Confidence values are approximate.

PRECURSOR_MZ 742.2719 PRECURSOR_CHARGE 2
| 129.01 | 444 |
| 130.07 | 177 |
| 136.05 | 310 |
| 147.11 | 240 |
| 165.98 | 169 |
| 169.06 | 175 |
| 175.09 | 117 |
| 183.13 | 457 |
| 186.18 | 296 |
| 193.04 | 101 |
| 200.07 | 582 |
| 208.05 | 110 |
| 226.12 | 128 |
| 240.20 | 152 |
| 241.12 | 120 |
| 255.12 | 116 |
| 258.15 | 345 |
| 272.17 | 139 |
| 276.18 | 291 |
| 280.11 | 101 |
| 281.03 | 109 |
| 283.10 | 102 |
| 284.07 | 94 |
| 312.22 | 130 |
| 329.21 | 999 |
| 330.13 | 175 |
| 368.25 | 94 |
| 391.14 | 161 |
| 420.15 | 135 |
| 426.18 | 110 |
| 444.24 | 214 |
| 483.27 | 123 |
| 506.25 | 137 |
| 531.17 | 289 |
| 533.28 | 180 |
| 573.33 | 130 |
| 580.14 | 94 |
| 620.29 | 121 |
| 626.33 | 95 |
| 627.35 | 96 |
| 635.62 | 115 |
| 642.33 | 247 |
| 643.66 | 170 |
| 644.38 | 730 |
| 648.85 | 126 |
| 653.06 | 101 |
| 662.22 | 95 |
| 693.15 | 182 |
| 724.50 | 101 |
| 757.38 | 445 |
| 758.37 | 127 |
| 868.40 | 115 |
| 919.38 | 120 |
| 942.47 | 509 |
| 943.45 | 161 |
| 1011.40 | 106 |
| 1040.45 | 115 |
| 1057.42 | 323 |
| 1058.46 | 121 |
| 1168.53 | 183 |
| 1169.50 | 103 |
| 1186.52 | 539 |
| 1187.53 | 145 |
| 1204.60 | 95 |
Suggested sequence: AQEDGQDS[Phospho]EDGPR, probability 99%
Mods: phosphorylation on S8 | Formula: C53H83N18O30P | Precursor error: +2.2 ppm | Matched intensity: 42% | Protein match: Hepatoma-derived growth factor-related protein 2 (Hdgfl2, Q3UMU9) | Protein's organism: Mus musculus | Precursor neutral mass: 1482.529 Da
Interpreted peaks: 175.09 y(1), 183.13 b(2)-NH3, 200.07 b(2), 255.12 y(2)-NH3, 272.17 y(2), 312.22 y(3)-NH3 or b(3)-NH3, 329.21 y(3) or b(3), 426.18 b(4)-H2O or y(4)-H2O, 444.24 y(4) or b(4), 483.27 b(5)-H2O or y(8)-H2O++, 573.33 y(5), 642.33 y(6)-H3PO4, 757.38 y(7)-H3PO4, 758.37 y(7)-H3PO4 iso1, 942.47 y(9)-H3PO4 or b(9)-H3PO4, 1040.45 y(9), 1057.42 y(10)-H3PO4 or b(10)-H3PO4, 1186.52 y(11)-H3PO4, 1187.53 y(11)-H3PO4 iso1

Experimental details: Sample: Mus musculus. Instrument = Orbitrap Fusion Lumos. Fragments were measured at unit resolution, so match them within 0.5 m/z.